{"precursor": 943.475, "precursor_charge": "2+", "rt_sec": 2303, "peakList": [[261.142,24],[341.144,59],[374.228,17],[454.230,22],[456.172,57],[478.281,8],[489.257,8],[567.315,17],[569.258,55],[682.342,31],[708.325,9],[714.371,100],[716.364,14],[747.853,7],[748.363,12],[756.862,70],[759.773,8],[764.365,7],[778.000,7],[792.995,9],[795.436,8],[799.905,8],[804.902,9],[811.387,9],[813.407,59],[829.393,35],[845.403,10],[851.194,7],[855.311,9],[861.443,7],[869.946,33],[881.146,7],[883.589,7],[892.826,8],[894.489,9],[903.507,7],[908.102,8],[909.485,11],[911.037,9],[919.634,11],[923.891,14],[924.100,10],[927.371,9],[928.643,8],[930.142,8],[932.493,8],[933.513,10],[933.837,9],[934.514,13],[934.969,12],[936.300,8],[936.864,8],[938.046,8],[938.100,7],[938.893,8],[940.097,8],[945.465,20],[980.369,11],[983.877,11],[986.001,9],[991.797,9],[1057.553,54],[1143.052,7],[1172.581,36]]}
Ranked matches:
1) ESIRETEVIDPQDLLE	0.99
Modifications: none; Intensity explained: 59%; From protein: Syndecan-4 (Sdc4, O35988); Neutral mass: 1884.935 Da
Peak identities:
* 261.142 = y2
* 341.144 = internal-DPQ
* 374.228 = y3
* 454.230 = internal-IDPQ
* 456.172 = internal-DPQD
* 489.257 = y4
* 567.315 = internal-PQDLL
* 714.371 = y6
* 716.364 = b6
* 747.853 = b13-H2O^2
* 756.862 = b13^2
* 804.902 = b14-NH3^2
* 811.387 = y7-H2O
* 813.407 = b14^2
* 829.393 = y7
* 845.403 = b7
* 861.443 = b15-NH3^2
* 869.946 = b15^2
* 934.969 = precursor-NH3^2
* 1057.553 = b9
* 1172.581 = b10

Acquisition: The sample originates from Mus musculus. Experimental condition: material: kidney; extract: endogenous peptide extract. The spectra come from peptides that were not subjected to protease digestion. These spectra were measured on timsTOF HT.